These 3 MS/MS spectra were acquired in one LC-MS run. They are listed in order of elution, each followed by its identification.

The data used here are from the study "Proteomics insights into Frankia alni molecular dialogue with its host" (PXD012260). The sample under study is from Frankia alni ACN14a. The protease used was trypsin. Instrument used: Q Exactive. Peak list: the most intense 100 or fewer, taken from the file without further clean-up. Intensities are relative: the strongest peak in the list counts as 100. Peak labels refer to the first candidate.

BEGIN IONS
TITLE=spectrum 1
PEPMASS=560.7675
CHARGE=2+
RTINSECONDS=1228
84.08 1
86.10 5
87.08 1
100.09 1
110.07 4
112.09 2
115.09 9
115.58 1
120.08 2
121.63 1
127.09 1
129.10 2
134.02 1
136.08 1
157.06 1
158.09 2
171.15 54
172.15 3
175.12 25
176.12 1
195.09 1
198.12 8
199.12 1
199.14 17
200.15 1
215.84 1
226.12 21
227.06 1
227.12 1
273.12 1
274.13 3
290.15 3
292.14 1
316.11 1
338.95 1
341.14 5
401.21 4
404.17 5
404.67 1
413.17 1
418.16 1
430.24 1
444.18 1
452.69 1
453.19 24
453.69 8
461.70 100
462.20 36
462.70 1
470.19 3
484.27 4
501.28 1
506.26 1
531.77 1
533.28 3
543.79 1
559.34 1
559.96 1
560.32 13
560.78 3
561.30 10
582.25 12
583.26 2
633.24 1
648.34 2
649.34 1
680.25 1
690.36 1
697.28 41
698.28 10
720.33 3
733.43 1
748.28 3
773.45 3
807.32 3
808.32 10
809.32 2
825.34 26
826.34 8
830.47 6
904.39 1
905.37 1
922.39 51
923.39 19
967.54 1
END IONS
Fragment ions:
y1 +R	175.12
y2 +D	290.15
y4 +EY	582.25
y5 +D	697.28
y6 +Q	825.34
y6^2+	413.17
y7 +P	922.39
y7^2+	461.70
b2 +VV	199.14
y1-17	158.09
y2-17	273.12
y5-17	680.25
y6-18	807.32
y6-17	808.32
y6-18^2+	404.17
y7-18	904.39
y7-17	905.37
y7-18^2+	452.69
y7-17^2+	453.19
a2	171.15
int. PQ-28	198.12
int. PQ	226.12
int. PQD	341.14
int. PQDE	470.19
int. PQDEYD	748.28
imm. R-17	112.09
imm. Y	136.08
a2 13C	172.15
y1 13C	176.12
int. PQ-28 13C	199.12
b2 13C	200.15
int. PQ 13C	227.12
y6-18^2+ 13C	404.67
y7-17^2+ 13C	453.69
y7^2+ 13C	462.20
y7^2+ 13C2	462.70
y4 13C	583.26
y5 13C	698.28
y6-17 13C	809.32
y6 13C	826.34
y7 13C	923.39
Sequences that fit:
- VVPQDEYDR, 0.99
Theoretical neutral mass: 1119.5197 Da
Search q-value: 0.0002
Order not fixed by the main ion series: E6-Y7

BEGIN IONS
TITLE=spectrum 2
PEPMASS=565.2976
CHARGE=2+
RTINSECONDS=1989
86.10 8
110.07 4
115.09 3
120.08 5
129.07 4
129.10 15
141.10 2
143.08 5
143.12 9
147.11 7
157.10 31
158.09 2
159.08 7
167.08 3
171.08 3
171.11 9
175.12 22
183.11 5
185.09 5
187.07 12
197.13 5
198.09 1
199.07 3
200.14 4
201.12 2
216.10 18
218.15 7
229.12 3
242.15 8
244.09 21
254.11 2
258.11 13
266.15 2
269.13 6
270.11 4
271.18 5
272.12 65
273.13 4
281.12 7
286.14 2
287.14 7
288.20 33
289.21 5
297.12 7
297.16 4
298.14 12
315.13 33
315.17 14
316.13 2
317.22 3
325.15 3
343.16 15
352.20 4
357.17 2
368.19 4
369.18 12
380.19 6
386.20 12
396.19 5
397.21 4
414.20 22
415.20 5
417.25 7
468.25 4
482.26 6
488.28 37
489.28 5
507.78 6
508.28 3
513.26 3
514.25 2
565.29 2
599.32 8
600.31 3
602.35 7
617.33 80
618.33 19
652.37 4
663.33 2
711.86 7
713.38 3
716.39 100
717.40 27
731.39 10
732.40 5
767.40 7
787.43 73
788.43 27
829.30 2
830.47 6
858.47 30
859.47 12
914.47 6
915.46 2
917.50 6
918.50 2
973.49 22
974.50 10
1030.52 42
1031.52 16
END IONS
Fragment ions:
y1 +R	175.12
y2 +L	288.20
y3 +E	417.25
y4 +A	488.28
y5 +E	617.33
y6 +V	716.39
y7 +A	787.43
y8 +A	858.47
y9 +D	973.49
y10 +G	1030.52
b2 +VG	157.10
b3 +D	272.12
b4 +A	343.16
b5 +A	414.20
b6 +V	513.26
y1-17	158.09
y2-17	271.18
y5-18	599.32
b3-18	254.11
b4-18	325.15
b5-18	396.19
a2	129.10
a4	315.17
a5	386.20
int. AA-28	115.09
int. AA	143.08
int. AV-28	143.12
int. DA-28	159.08
int. AV	171.11
int. DA	187.07
int. VE-28	201.12
int. VE	229.12
int. AAV	242.15
int. GDA	244.09
int. DAA	258.11
int. GDAA	315.13
int. DAAV	357.17
imm. L/I	86.10
b3 13C	273.13
y2 13C	289.21
int. GDAA 13C	316.13
y4 13C	489.28
y5 13C	618.33
y6 13C	717.40
y7 13C	788.43
y8 13C	859.47
y9 13C	974.50
y10 13C	1031.52
Sequences that fit:
- VGDAAVEAELR, 0.99
Theoretical neutral mass: 1128.5775 Da
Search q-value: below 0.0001
Order not fixed by the main ion series: none

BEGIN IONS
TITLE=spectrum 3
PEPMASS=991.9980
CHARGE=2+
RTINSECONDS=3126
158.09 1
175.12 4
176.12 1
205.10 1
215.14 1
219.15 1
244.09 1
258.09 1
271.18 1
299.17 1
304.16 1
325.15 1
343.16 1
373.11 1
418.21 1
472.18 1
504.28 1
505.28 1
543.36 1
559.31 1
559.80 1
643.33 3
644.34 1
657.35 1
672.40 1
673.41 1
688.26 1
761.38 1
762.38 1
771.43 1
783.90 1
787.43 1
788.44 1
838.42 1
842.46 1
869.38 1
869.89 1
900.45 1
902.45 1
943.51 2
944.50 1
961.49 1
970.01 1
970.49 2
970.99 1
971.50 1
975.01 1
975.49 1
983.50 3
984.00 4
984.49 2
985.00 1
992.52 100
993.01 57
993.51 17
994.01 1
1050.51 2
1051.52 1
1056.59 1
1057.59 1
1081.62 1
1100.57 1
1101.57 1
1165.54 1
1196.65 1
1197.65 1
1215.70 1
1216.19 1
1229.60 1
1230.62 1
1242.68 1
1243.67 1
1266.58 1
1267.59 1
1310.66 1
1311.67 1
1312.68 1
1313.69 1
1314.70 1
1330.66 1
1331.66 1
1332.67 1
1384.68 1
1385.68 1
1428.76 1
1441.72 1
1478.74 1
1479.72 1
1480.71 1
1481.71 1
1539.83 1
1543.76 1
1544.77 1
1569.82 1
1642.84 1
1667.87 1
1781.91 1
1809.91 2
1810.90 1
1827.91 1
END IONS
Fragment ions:
y1 +R	175.12
y4 +VTE	504.28
y6 +QE	761.38
y9^2+ +SLR	559.31
b2 +FG	205.10
b3 +V	304.16
b4 +N	418.21
y1-17	158.09
y7-17	900.45
y9-17	1100.57
y10-17	1229.60
y11-17	1330.66
precursor-17^2+	983.50
y1 13C	176.12
y4 13C	505.28
y6 13C	762.38
precursor-17^2+ 13C	984.00
precursor-17^2+ 13C2	984.49
precursor-17^2+ 13C3	985.00
y9-17 13C	1101.57
Sequences that fit:
- FGVNAFTESLRQEVTER, 0.99
Theoretical neutral mass: 1981.9858 Da
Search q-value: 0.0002
Order not fixed by the main ion series: F1-G2, A5-E8, S9-R11, Q12-E13, V14-E16
Another precursor seems to contribute: AGGLVAINLRDDDELIAAR, 2+, precursor 991.54. Ions: b4 299.17, y5 543.36, y6 672.40, y7 787.43, y8 902.45, b13 1310.66